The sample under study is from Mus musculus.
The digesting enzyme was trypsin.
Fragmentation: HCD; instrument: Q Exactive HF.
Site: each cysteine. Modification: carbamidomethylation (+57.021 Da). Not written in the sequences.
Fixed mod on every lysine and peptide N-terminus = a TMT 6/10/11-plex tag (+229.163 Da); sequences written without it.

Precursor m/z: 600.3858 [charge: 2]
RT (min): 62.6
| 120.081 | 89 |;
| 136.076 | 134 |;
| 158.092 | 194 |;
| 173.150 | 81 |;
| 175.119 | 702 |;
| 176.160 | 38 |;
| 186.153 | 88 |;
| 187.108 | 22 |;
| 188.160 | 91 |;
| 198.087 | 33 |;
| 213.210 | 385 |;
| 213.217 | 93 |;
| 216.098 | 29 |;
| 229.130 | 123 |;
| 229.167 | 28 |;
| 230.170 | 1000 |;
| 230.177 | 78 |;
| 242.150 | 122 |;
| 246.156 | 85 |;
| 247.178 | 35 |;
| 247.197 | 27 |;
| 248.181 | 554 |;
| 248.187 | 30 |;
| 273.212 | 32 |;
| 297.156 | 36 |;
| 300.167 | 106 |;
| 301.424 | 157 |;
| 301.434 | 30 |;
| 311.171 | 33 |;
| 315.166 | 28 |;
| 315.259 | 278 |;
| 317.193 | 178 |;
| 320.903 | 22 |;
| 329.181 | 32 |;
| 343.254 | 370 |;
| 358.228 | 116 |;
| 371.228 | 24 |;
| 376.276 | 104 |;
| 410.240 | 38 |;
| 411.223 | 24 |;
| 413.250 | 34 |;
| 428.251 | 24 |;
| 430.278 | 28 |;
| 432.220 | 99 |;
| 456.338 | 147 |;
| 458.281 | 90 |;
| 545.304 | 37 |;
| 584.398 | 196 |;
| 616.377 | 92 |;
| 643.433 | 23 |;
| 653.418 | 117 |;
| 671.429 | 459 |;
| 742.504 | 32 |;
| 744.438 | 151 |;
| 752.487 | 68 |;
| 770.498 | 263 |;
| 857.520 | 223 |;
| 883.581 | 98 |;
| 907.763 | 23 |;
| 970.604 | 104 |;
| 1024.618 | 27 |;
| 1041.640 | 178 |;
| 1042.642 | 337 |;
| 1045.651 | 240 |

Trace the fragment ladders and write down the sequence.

From precursor m/z 600.3858 and charge 2+, the neutral mass comes to 1198.757 Da.

For the y series, read from the C-terminus and start from water plus a proton (19.018):
y1 175.119: +156.101 = R
y2 246.156: +71.037 = A
y3 317.193: +71.037 = A
y4 430.278: +113.085 = L/I
y 616.377: +186.099 = a gap that could be W, or S + V
y 744.438: +128.061 = Q
y 857.520: +113.082 = L/I
From the end of the y ladder to the whole peptide (MH+): 342.24 = L/I with the terminal +229.16

b ions: N-terminus first, starting mass one proton (1.007):
b1 343.254: +342.247 = L/I with the terminal +229.16
b2 456.338: +113.084 = L/I
b3 584.398: +128.060 = Q
b4 671.429: +87.031 = S
b5 770.498: +99.069 = V
b6 883.581: +113.083 = L/I
Going from the last b ion to the whole peptide (MH+ minus water): 298.17 = a gap that this step does not resolve

The peptide assignment is LIQSVIAAR, for which the calculated mass is 1198.760 Da. These steps cannot tell L from I.

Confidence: 0.99
Assigned peaks: y1-NH3 (158.09), y1 (175.12), internal-SV (187.11), internal-QS-H2O (198.09), internal-QS (216.10), y2-NH3 (229.13), intact tag (230.17), internal-IQ (242.15), y2 (246.16), internal-QSV-H2O (297.16), y3-NH3 (300.17), internal-IQS-H2O (311.17), internal-QSV (315.17), a1 (315.26), y3 (317.19), internal-IQS (329.18), b1 (343.25), internal-SVIA (371.23), y4-NH3 (413.25), internal-IQSV (428.25), y4 (430.28), b2 (456.34), b3 (584.40), y6 (616.38), a4 (643.43), b4-H2O (653.42), b4 (671.43), a5 (742.50), y7 (744.44), b5-H2O (752.49), b5 (770.50), y8 (857.52), b6 (883.58)